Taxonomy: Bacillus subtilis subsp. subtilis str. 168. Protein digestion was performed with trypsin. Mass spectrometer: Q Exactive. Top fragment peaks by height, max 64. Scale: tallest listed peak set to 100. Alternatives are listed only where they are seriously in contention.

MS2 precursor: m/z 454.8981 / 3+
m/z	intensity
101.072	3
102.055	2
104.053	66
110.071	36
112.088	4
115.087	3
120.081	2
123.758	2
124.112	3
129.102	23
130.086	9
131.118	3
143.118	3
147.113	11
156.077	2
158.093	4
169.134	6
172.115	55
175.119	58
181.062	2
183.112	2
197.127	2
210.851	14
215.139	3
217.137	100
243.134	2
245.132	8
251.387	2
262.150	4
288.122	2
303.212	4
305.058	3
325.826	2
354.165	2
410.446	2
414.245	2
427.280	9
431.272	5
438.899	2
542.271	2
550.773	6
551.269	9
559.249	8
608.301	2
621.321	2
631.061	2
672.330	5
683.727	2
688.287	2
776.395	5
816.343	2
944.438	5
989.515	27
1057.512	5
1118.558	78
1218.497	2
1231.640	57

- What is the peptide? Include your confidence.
  MLEGRTDEQKR
Estimated probability: 99%
Alternatives: none found

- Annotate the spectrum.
  217.14	a2
1118.56	y9
104.05	imm M
175.12	y1
1231.64	y10
989.52	y8
551.27	y9-NH3^2+
245.13	b2
550.77	y9-H2O^2+
776.40	y6
431.27	y3
112.09	imm R-NH3
158.09	y1-NH3
303.21	y2
101.07	imm Q
215.14	LE-CO internal
243.13	LE internal
414.25	y3-NH3
102.06	imm E

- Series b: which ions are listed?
  b2.

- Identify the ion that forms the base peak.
  You are looking at a2 at m/z 217.137, which corresponds to the first 2 residues (ML), charge 1+, minus CO.